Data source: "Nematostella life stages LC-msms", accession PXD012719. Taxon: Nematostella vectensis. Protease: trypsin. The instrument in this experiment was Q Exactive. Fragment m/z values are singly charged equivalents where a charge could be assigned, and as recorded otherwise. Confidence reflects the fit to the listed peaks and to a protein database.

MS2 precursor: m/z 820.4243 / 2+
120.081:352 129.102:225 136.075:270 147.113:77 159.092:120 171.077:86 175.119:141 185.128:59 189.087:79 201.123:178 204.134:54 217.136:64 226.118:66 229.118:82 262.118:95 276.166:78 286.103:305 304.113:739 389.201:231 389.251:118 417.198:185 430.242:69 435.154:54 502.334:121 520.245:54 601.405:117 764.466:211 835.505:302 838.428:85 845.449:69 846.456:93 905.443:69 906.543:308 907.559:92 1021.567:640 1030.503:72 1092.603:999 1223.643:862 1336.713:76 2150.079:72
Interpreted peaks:
- y1 +R, 175.12
- y2 +T, 276.17
- y3 +L, 389.25
- y4 +I, 502.33
- y5 +V, 601.41
- y6 +Y, 764.47
- y7 +A, 835.51
- y8 +A, 906.54
- y9 +D, 1021.57
- y10 +A, 1092.60
- y11 +M, 1223.64
- b2 +TS, 189.09
- b3 +D, 304.11
- b4 +I, 417.20
- b2-18, 171.08
- b3-18, 286.10
- a4, 389.20
- DI-28 internal, 201.12
- DI internal, 229.12
- Y immonium, 136.08
Likeliest peptide: TSDIMADAAYVILTR
Chance of being right: 99%
Modified residues: none
Calculated mass: 1638.8287 Da
Precursor error: +3.3 ppm
Intensity explained: 76%
Bond coverage: 13 of 14
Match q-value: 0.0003
Stretches of unproven order: T1-S2